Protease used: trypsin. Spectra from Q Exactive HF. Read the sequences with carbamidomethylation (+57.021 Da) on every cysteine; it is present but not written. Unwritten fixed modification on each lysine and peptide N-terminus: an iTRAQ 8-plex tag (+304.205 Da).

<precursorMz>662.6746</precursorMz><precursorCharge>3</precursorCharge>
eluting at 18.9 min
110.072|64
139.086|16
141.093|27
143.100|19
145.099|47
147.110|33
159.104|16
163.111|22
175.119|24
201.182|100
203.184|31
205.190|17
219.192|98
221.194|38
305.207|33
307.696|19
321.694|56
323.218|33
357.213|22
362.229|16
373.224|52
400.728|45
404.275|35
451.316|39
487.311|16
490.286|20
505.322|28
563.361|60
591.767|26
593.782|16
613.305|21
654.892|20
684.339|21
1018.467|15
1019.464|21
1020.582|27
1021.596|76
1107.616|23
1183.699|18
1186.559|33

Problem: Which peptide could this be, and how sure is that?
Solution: VTHASPAGNYAHTAER, near certain, 99%

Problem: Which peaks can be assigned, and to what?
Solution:
110.072 H immonium
321.694 b3^2+
400.728 b5^2+
404.275 b1
1186.559 y11
505.322 b2
175.119 y1
357.213 b4^2+
613.305 y5
684.339 y6
593.782 y11^2+
487.311 b2-H2O
1018.467 y9

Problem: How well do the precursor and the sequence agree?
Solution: By calculation the m/z is 662.6747, which means an error of -0.1 ppm.

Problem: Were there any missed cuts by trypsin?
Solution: Missed cleavages: none.

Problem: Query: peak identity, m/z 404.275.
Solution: m/z 404.275 corresponds to b1, i.e. the first residue (V), charge 1+.